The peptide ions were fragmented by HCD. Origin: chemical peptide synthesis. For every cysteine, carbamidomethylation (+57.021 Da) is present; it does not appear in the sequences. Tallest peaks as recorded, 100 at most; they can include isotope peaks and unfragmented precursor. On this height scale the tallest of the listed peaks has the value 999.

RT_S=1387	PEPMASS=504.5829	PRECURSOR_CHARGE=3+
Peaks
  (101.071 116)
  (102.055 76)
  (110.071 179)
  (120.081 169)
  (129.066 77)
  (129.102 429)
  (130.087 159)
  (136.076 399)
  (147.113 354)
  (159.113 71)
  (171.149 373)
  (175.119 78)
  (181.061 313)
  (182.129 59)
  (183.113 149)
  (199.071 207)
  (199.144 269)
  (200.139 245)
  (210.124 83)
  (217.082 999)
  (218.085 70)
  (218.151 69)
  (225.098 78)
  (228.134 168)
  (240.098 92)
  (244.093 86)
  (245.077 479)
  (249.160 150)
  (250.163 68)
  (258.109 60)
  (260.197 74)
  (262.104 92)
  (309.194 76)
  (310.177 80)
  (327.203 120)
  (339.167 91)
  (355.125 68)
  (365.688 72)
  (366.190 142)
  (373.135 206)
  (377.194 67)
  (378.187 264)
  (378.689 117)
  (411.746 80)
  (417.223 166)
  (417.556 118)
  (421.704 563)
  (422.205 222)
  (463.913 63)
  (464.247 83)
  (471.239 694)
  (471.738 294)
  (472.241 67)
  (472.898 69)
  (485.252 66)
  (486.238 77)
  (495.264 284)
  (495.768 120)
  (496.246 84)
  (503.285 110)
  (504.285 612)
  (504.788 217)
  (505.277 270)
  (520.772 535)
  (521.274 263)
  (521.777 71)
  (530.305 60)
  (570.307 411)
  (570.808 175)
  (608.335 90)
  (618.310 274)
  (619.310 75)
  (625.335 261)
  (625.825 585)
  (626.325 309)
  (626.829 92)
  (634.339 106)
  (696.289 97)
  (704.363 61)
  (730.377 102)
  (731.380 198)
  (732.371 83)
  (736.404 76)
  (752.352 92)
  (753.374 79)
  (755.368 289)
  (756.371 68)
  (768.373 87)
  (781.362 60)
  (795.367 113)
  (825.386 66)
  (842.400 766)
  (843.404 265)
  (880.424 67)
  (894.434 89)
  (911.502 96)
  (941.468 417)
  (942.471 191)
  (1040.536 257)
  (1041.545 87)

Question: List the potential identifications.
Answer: {"DEQVVVSHDENLK": 0.99}

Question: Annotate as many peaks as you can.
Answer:
* 217.082 = a2
* 842.400 = y7
* 471.239 = y8(2+)
* 625.825 = y11-NH3(2+)
* 421.704 = y7(2+)
* 520.772 = y9(2+)
* 245.077 = b2
* 129.102 = y1-H2O
* 941.468 = y8
* 570.307 = y10(2+)
* 171.149 = internal VV-CO
* 147.113 = y1
* 626.325 = y11-NH3(2+) iso1
* 471.738 = y8(2+) iso1
* 755.368 = y6
* 618.310 = y5
* 199.144 = internal VV
* 843.404 = y7 iso1
* 378.187 = y6(2+)
* 521.274 = y9(2+) iso1
* 625.335 = y11-H2O(2+)
* 1040.536 = y9
* 200.139 = internal QV-CO
* 422.205 = y7(2+) iso1
* 373.135 = b3
* 942.471 = y8 iso1
* 110.071 = immonium H
* 570.808 = y10(2+) iso1
* 228.134 = internal QV
* 130.087 = y1-NH3
* 327.203 = internal QVV
* 378.689 = y6(2+) iso1
* 101.071 = immonium Q
* 634.339 = y11(2+)
* 240.098 = internal EQ-H2O
* 626.829 = y11-NH3(2+) iso2
* 894.434 = b8
* 1041.545 = y9 iso1
* 244.093 = internal EN
* 225.098 = internal SH
* 102.055 = immonium E
* 619.310 = y5 iso1
* 260.197 = y2
* 521.777 = y9(2+) iso2
* 218.085 = a2 iso1
* 355.125 = b3-H2O
* 756.371 = prec(2+)
* 472.241 = y8(2+) iso2
* 258.109 = internal EQ

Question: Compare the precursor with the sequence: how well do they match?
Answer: The calculated m/z comes out at 504.5827, for an error of +0.3 ppm.

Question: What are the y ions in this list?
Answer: y1, y2, y5, y6, y7, y8, y9, y10 and y11.